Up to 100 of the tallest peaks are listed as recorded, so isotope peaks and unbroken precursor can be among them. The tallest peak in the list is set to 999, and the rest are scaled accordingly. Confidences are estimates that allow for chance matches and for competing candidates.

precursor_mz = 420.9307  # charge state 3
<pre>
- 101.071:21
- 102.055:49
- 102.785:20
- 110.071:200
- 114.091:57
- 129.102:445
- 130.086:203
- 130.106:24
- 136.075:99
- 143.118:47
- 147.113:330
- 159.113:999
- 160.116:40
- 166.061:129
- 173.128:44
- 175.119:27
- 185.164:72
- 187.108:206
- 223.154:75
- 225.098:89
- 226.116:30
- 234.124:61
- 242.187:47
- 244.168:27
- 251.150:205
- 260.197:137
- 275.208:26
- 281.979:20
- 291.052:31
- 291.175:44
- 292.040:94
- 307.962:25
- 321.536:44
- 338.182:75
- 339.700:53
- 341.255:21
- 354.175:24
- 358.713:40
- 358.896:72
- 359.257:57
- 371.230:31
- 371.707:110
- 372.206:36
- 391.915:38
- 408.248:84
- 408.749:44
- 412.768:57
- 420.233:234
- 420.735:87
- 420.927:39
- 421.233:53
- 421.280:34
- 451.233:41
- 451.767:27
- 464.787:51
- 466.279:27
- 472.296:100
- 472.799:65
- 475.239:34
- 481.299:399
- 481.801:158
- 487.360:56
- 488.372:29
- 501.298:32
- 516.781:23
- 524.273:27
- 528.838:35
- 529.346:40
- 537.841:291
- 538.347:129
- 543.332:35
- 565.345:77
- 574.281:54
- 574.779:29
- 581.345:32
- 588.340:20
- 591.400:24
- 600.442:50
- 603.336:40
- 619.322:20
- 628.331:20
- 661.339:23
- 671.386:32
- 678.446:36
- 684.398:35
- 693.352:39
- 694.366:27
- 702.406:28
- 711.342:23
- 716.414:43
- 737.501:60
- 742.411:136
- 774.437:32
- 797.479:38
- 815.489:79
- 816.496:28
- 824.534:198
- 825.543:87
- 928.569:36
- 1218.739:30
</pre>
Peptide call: SVIHSHIKVIK
How sure: high, 99%
Alternative assignments: -
Modifications: none; Elemental formula: C58H101N17O14; Calculated mass: 1259.7714 Da; Error: -0.9 ppm; Bond coverage: 9 of 10; Precursor neutral mass: 1259.770 Da; Residues the ladder does not order: S1-V2
Annotated peaks:
a2 159.113
y1-H2O 129.102
y8++ 481.299
y1 147.113
y9++ 537.841
b2 187.108
int IH 251.150
y1-NH3 130.086
immonium H 110.071
y7 824.534
y8++ isotope 481.801
y2 260.197
y9++ isotope 538.347
y8-H2O++ 472.296
int HS 225.098
y7 isotope 825.543
int IH-CO 223.154
int IHS 338.182
y9+++ 358.896
y8-H2O++ isotope 472.799
y6 737.501
y7++ 412.768
y4 487.360
y5 600.442
y2-H2O 242.187
a2 isotope 160.116
parent+++ 420.927
y9-H2O++ 528.838
int IHSH 475.239
b9++ 501.298
int SHIK 466.279
b8++ 451.767
y1-H2O isotope 130.106
b6 661.339
y3-H2O 341.255

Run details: Sample origin: Homo sapiens. Protein digestion was performed with trypsin. The fragmentation method was HCD.